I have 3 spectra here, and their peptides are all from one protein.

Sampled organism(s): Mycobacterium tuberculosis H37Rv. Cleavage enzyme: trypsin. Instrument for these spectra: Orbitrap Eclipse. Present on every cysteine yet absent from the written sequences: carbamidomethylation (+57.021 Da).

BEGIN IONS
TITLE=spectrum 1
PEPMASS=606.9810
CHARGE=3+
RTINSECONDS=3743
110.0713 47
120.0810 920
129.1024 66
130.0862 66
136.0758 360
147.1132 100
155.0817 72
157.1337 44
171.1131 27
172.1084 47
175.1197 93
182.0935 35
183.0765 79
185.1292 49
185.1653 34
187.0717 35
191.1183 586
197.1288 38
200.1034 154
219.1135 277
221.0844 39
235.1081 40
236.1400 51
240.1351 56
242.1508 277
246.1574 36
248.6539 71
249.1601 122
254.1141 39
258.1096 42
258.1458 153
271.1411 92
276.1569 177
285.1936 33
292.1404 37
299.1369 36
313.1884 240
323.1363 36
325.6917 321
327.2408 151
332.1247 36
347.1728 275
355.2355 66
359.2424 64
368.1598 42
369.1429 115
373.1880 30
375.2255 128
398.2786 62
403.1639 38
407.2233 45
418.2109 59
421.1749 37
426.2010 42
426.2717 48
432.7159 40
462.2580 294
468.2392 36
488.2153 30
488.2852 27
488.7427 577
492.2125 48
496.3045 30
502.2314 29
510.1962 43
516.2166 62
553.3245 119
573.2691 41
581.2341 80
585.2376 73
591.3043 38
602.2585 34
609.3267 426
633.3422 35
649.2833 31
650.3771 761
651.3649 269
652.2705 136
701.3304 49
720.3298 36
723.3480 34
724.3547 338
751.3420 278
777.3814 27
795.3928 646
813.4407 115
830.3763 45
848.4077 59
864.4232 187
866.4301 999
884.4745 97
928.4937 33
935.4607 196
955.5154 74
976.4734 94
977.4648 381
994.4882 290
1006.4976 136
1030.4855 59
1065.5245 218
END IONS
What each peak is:
mz,ion
110.07,imm H
136.08,imm Y
175.12,y1+
242.15,internal AAV
246.16,y2+
248.65,y4++
292.14,internal PGH
325.69,y6++
355.24,internal AAVL
359.24,y3+
407.22,y7++
432.72,b8++
468.24,b9++
496.30,y4+
510.20,b4+
553.32,y5+
581.23,b5+
650.38,y6+
652.27,b6+
723.35,a7+
751.34,b7+
813.44,y7+
864.42,b8+
884.47,y8+
935.46,b9+
955.52,y9+
1006.50,b10+
ID: DEQHAAVLAAYPGHIAR (0.99)
Likely interfering peptide: FAQAADFSVEK (2+), giving y1+ 147.11, b2+ 219.11, y2+ 276.16, b3+ 347.17, y3+ 375.23, b4+ 418.21, y4+ 462.26, y5+ 609.33, y6+ 724.35, y7+ 795.39, y8+ 866.43, y9+ 994.49, y10+ 1065.52

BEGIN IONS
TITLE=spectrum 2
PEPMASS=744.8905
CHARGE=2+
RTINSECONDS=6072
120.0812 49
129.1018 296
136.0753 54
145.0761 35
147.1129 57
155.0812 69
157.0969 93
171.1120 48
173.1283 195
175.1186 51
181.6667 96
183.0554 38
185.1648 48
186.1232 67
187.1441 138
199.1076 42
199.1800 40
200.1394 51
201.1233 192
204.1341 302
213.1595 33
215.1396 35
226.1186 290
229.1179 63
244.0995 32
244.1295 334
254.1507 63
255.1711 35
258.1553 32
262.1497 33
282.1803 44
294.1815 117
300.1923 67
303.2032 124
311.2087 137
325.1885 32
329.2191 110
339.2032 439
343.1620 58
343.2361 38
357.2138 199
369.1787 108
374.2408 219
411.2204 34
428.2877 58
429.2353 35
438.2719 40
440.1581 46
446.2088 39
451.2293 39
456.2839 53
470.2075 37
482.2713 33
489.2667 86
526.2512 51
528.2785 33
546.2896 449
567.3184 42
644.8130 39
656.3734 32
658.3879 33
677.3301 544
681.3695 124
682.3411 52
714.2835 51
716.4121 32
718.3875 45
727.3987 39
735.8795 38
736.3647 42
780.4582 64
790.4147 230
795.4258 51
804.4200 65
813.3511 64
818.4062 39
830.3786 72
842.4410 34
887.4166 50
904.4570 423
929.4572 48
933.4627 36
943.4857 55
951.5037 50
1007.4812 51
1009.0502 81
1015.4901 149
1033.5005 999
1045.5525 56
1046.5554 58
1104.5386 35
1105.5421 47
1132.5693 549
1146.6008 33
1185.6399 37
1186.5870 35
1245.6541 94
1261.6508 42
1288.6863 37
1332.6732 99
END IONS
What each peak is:
mz,ion
129.10,a2+
147.11,y1+
157.10,b2+
171.11,internal AV
173.13,internal SL-CO
185.16,internal LV-CO
186.12,y2-H2O+
201.12,internal SL
204.13,y2+
213.16,internal LV
226.12,b3-H2O+
229.12,internal VE
244.13,b3+
282.18,internal VSL-H2O
300.19,internal VSL
303.20,y3+
329.22,a4+
339.20,b4-H2O+
343.16,internal VEN
357.21,b4+
374.24,y4+
428.29,a5+
429.24,internal SLVE
438.27,b5-H2O+
456.28,b5+
489.27,y5+
528.28,y6-H2O+
546.29,y6+
567.32,b6-H2O+
677.33,y7+
682.34,b7-NH3+
735.88,parent-H2O++
790.41,y8+
795.43,b8-NH3+
904.46,y9+
943.49,b9+
1015.49,y10-H2O+
1033.50,y10+
1132.57,y11+
1186.59,b12+
1245.65,y12+
1332.67,y13+
ID: GVSLVENLMGDAVGK (0.99)

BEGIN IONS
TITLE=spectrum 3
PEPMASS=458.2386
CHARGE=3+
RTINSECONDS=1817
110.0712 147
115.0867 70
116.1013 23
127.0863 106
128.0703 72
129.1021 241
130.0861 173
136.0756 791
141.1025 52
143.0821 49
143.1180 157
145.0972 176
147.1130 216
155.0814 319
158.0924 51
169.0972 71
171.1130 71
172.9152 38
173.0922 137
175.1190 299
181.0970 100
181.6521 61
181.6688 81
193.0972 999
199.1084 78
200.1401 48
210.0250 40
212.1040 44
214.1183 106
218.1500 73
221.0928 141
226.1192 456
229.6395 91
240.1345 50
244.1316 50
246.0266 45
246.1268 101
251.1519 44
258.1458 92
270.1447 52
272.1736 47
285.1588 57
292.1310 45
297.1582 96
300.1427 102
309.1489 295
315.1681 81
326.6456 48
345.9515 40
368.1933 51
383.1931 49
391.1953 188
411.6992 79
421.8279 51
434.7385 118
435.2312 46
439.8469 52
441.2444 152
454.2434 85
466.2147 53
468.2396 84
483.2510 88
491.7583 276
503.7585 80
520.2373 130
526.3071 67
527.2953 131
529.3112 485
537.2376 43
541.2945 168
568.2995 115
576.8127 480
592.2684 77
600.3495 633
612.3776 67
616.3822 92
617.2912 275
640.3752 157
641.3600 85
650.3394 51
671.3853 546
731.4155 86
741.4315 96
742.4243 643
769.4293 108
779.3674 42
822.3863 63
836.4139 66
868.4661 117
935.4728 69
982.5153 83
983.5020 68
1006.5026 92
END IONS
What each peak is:
mz,ion
110.07,imm H
129.10,y1-H2O+
130.09,y1-NH3+
136.08,imm Y
147.11,y1+
193.10,a2+
200.14,y2-H2O+
218.15,y2+
221.09,b2+
285.16,internal AVN
292.13,b3+
391.20,b4+
434.74,y7++
483.25,y8-NH3++
491.76,y8++
541.29,y9++
568.30,y10-NH3++
576.81,y10++
616.38,y5+
731.42,y6+
868.47,y7+
982.52,y8+
ID: GYAVNHDRELAK (0.99)
Likely interfering peptide: ATAAAAPSVR (2+), giving b2+ 173.09, y1+ 175.12, b3+ 244.13, b4+ 315.17, y5+ 529.31, y6+ 600.35, y7+ 671.39, y8+ 742.42

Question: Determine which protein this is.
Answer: Probable zinc metalloprotease Zmp1 (zmp1, I6X8R2).

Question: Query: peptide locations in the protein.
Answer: DEQHAAVLAAYPGHIAR (166-182), GVSLVENLMGDAVGK (328-342), GYAVNHDRELAK (423-434).

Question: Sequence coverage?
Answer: Sequence coverage is 7% (44 of 663 residues).